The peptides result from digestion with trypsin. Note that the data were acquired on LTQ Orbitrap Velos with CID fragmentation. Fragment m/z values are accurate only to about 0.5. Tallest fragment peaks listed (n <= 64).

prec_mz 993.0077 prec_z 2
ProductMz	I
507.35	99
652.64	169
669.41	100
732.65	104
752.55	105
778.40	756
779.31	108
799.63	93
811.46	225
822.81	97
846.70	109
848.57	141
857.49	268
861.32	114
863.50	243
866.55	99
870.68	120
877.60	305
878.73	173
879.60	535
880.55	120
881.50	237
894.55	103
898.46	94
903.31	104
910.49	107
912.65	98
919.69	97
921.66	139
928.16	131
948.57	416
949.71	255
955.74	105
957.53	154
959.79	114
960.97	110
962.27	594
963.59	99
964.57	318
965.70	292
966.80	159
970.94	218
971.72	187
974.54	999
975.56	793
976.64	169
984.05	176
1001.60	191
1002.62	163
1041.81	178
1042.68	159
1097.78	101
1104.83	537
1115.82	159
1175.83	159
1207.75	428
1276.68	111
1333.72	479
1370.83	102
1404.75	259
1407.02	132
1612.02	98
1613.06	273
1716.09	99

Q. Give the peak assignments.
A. y7 = 778.40; y8 +V = 877.60; y10 +VQ = 1104.83; y12 +TA = 1276.68; y13 +G = 1333.72; y14 +A = 1404.75; y17^2 +PVI = 857.49; y19^2 +DV = 964.57; b10 = 881.50; b13 +VQV = 1207.75; b17 = 1716.09; b10-H2O = 863.50; b19^2 or y19-H2O^2 = 955.74; precursor-H2O^2 = 984.05; y7 13C = 779.31; y8 13C = 878.73

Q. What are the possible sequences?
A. GDVPVIAGTAVQVPTFYGHG
Conf.: 99%

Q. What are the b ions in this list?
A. b10, b13 and b17.

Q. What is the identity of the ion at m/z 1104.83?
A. The peak at m/z 1104.83 belongs to y10, i.e. the last 10 residues (VQVPTFYGHG), charge 1+.

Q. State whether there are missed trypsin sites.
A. No missed sites.

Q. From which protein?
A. Semialdehyde dehydrogenase family protein (MXAN_2560, Q1D994), residues 232 to 251.